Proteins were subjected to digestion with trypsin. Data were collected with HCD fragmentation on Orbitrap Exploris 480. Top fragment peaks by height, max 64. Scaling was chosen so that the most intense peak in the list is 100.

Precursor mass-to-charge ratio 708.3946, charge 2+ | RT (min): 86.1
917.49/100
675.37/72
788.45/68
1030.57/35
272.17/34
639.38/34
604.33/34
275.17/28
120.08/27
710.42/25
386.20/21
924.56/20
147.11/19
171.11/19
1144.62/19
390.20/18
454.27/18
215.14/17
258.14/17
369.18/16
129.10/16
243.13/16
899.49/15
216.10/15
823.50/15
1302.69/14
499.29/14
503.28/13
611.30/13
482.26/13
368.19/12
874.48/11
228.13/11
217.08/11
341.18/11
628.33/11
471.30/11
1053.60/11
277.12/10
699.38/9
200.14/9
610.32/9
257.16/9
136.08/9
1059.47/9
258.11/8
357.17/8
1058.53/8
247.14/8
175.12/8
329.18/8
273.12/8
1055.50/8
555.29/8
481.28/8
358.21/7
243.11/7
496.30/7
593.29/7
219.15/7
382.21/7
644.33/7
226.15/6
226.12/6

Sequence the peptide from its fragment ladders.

The neutral mass of the precursor (m/z 708.3946, 2+) is 1414.775 Da.

y ions, from the C-terminus, starting at water plus a proton (19.018):
y1 147.11: +128.09 = K
y2 275.17: +128.06 = Q
y3 390.20: +115.03 = D
y4 503.28: +113.08 = L/I
y5 604.33: +101.05 = T
y6 675.37: +71.04 = A
y7 788.45: +113.08 = L/I
y8 917.49: +129.04 = E
y9 1030.57: +113.08 = L/I
y10 1144.62: +114.05 = N
y12 1302.69: +158.07 = possibly A + S, or G + T (order not shown)
MH+ minus the last y ion: 113.09 = L/I

b ions: N-terminus first, starting mass one proton (1.007):
b2 171.11: +170.10 = possibly A + V, or G + L/I (order not shown)
b4 386.20: +215.09 = possibly N + T, or Q + S (order not shown)
b5 499.29: +113.09 = L/I
b6 628.33: +129.04 = E

Given the precursor mass, the b ion at 171.11 and the y ion at 1302.69 break bonds that are 57.01 apart: G
Given the precursor mass, the b ion at 171.11 and the y ion at 1144.62 break bonds that are 101.06 apart: T

The assignment is LGTNLEIATLDQK, and calculation gives its mass as 1414.767 Da. The mass differences alone cannot distinguish L from I.

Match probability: 0.99
Assignments:
mz,ion
129.10,y1-H2O
147.11,y1
171.11,b2
200.14,int NL-CO
215.14,int TL
216.10,int TN
228.13,int NL
243.13,int LE
257.16,y2-H2O
258.14,y2-NH3
273.12,int GTN
275.17,y2
329.18,y6-H2O^2
368.19,b4-H2O
369.18,b4-NH3
386.20,b4
390.20,y3
481.28,b5-H2O
482.26,b5-NH3
499.29,b5
503.28,y4
604.33,y5
610.32,b6-H2O
611.30,b6-NH3
628.33,b6
675.37,y6
699.38,precursor-H2O^2
788.45,y7
899.49,y8-H2O
917.49,y8
1030.57,y9
1144.62,y10
1302.69,y12
Probable co-eluting peptide: TDFETLAPQGPIK (2+, m/z 708.87): b2 217.08, y6 639.38, y7 710.42, y8 823.50, y9 924.56, y10 1053.60